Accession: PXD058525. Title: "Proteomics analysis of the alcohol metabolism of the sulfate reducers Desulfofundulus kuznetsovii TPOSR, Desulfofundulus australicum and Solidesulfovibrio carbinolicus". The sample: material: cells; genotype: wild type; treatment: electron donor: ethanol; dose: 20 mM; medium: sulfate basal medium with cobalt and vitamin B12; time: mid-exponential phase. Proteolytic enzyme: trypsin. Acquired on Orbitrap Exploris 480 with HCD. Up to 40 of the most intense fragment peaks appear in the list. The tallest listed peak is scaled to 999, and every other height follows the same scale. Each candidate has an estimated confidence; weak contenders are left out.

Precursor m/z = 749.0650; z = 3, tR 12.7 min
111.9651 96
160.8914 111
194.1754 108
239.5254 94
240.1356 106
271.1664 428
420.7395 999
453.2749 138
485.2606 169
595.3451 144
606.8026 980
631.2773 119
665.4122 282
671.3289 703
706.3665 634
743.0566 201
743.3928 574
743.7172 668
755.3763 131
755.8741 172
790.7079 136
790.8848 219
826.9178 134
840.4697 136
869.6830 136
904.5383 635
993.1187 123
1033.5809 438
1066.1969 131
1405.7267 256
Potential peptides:
  RRLDALDEQDEPAAPPRPAK [good, 90%]
Modifications: none
Matched intensity: 70%
Protein match: Yip1 domain-containing protein (C3Y92_18430, A0A4P6HQN7)
Measured neutral mass: 2244.173 Da
Interpreted peaks: 665.4122 y6+, 904.5383 y9+, 1033.5809 y10+, 1405.7267 y13+, 271.1664 b4++, 840.4697 b7+, 420.7395 b7++, 485.2606 b8++, 606.8026 b10++, 671.3289 b11++, 755.3763 b13++, 790.8848 b14++, 743.0566 parent-H2O+++, 743.3928 parent-NH3+++, 240.1356 internal-PAA, 755.8741 b13++ iso1